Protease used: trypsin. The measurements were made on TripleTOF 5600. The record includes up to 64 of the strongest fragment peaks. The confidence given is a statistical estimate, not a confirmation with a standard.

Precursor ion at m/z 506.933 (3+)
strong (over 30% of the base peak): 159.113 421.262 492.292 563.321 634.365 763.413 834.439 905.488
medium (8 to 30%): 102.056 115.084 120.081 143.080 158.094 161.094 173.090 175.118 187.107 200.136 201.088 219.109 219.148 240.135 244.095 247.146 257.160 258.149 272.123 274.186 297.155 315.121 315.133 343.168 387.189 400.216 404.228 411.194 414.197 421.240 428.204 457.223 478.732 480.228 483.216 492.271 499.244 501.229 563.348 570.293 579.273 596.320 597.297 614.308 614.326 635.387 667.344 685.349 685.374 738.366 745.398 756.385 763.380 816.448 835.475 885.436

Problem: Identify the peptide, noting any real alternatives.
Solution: SVAENLAAEAAAFVR
Assignment confidence: 0.99

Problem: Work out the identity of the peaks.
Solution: 175.12 y1, 274.19 y2, 421.26 y3, 492.29 y4, 563.32 y5, 634.37 y6, 763.41 y7, 834.44 y8, 905.49 y9, 187.11 b2, 258.15 b3, 387.19 b4, 501.23 b5, 614.31 b6, 685.35 b7, 756.39 b8, 885.44 b9, 158.09 y1-NH3, 257.16 y2-NH3, 404.23 y3-NH3, 745.40 y7-H2O, 816.45 y8-H2O, 240.14 b3-H2O, 483.22 b5-H2O, 596.32 b6-H2O, 597.30 b6-NH3, 667.34 b7-H2O, 738.37 b8-H2O, 159.11 a2, 115.08 int AA-CO, 143.08 int AA, 173.09 int AE-CO, 201.09 int AE, 219.11 int AF, 219.15 int FV-CO, 244.10 int EN, 247.15 int FV, 272.12 int AAE, 315.13 int AEN, 414.20 int VAEN, 102.06 immonium E, 120.08 immonium F

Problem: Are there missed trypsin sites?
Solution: Count: 0.